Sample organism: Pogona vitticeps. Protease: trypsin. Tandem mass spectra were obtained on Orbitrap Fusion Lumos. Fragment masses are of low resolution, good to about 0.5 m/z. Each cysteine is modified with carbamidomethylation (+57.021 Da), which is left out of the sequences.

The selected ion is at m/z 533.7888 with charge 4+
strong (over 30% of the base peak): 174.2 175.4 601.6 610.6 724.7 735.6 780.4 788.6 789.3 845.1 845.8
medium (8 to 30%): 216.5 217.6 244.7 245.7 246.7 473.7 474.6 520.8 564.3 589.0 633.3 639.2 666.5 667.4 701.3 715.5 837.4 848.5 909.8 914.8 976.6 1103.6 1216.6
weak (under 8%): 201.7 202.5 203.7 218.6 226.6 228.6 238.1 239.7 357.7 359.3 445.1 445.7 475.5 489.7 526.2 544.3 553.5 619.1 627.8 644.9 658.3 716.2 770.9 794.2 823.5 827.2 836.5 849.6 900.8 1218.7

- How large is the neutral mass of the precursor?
  With 1.00728 as the proton mass, (m/z − 1.00728) × 4 = 2131.126 Da.

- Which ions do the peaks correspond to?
  y4+ 473.7; y6+ 735.6; y7+ 848.5; y8+ 976.6; y10+ 1218.7; y11++ 666.5; y13++ 788.6; y13+++ 526.2; y14++ 845.1; y15++ 909.8; b8+ 914.8; y15-H2O++ 900.8; y4+ isotope 474.6; y7+ isotope 849.6

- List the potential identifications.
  {"SINEIEDLNQKIFDLRGK": "99%"}

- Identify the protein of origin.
  Troponin I, cardiac muscle (TNNI3, A0ABM5EI20), residues 155 to 172.

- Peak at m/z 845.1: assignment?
  m/z 845.1, ion y14++, the last 14 residues (IEDLNQKIFDLRGK), charge 2+.

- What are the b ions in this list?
  b8.

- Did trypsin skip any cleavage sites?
  missed=2; after K11 and R16.